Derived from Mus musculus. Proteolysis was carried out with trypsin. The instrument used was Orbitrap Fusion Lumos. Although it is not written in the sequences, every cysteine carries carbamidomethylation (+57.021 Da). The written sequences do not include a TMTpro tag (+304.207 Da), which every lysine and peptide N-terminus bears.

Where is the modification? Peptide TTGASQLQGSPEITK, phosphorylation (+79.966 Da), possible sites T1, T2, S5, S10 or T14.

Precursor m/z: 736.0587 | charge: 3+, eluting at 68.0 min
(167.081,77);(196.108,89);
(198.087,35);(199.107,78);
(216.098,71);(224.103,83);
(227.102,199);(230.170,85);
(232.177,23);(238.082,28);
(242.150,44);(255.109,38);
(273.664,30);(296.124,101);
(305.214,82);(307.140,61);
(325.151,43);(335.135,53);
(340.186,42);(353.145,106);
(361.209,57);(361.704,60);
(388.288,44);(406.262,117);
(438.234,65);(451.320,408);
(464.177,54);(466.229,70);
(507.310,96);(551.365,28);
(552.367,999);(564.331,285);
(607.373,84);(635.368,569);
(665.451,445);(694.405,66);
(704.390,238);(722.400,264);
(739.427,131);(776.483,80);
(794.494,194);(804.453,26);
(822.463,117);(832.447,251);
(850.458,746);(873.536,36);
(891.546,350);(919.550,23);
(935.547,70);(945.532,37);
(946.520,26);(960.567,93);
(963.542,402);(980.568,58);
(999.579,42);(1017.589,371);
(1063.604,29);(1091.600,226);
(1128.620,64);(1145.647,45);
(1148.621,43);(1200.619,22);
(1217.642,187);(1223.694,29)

The site is S10, that is, TTGASQLQGS[Phospho]PEITK. For y2 at 552.367, y3 at 665.451 and y5 at 891.546, S10 gives a match and placement on T14 gives none. When tested against b5 at 722.400, b6 at 850.458 and b7 at 963.542, the placement at S10 holds and the placement at S5 does not. Ion(s) b4 at 635.368, b6 at 850.458 and b7 at 963.542: match for S10, no match for T2.

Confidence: firm, 99%
Peak labels: int SQ-H2O 198.09 | int PE-CO 199.11 | int SQ 216.10 | int PE 227.10 | int QL 242.15 | intact tag 305.21 | int PEI 340.19 | b1 406.26 | y1 451.32 | b2 507.31 | y2 552.37 | b3 564.33 | a4 607.37 | b4 635.37 | y3 665.45 | a5 694.41 | b5-H2O 704.39 | b5 722.40 | y4-H2O 776.48 | y4 794.49 | a6 822.46 | b6-H2O 832.45 | b6 850.46 | y5-H2O 873.54 | y5 891.55 | a7 935.55 | b7-H2O 945.53 | b7-NH3 946.52 | y6-H3PO4 960.57 | b7 963.54 | y7-H3PO4 1017.59 | a8 1063.60 | b8 1091.60 | y8-H3PO4 1145.65 | b9 1148.62 | b10-H3PO4 1217.64